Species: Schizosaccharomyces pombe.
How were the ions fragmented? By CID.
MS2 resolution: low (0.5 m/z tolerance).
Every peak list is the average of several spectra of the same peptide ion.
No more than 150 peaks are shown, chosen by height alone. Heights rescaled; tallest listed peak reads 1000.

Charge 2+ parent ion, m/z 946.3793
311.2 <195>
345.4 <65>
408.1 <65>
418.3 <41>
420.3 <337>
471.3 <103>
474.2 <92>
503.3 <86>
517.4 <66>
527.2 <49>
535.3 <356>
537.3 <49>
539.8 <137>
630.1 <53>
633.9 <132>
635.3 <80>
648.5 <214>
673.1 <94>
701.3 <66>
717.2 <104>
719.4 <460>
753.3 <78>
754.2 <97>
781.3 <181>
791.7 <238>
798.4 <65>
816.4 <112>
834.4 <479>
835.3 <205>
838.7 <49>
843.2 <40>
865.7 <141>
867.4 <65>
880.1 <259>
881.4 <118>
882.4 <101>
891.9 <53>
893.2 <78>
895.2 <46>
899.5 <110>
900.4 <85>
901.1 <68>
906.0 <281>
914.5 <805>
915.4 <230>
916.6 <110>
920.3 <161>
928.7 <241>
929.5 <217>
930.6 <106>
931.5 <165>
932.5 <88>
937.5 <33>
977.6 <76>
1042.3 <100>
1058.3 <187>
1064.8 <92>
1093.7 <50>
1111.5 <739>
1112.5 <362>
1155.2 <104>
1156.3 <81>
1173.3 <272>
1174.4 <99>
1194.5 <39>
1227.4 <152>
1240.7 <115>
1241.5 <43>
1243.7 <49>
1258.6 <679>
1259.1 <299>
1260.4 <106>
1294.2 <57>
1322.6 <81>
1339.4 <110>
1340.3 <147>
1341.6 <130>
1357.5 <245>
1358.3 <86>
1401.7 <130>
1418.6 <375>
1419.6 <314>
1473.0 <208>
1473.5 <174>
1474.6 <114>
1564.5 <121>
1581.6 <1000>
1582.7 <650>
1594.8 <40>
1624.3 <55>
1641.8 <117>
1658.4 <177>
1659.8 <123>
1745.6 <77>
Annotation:
420.3: y(4)
535.3: y(5)
648.5: y(6)
719.4: y(7)
834.4: y(8)
1111.5: y(10)
1258.6: y(11)
1418.6: y(12)
1581.6: y(13)
791.7: y(13)++
311.2: b(2)
474.2: b(3)
781.3: b(5)
1058.3: b(7)
1173.3: b(8)
1357.5: b(10)
1745.6: b(14)
345.4: y(3)-H2O
517.4: y(5)-H2O
816.4: y(8)-H2O
931.5: y(9)-NH3
1093.7: y(10)-H2O
1401.7: y(12)-NH3
1227.4: b(9)-NH3
753.3: a(5)
937.5: prec-H2O++
835.3: y(8) iso1
932.5: y(9)-NH3 iso1
1112.5: y(10) iso1
1174.4: b(8) iso1
1358.3: b(10) iso1
1419.6: y(12) iso1
1582.7: y(13) iso1
Best candidate: YM[+15.9949]YC[+57.0215]FYNDALDGESK
Estimated confidence: firm, 99%
Runners-up: none found
Mods: oxidation on M2 and carbamidomethylation on C4
Share of listed intensity explained: 54%
Protein match: Endosomal protein P24B (emp24, Q9P7I9)
Residues: 91-105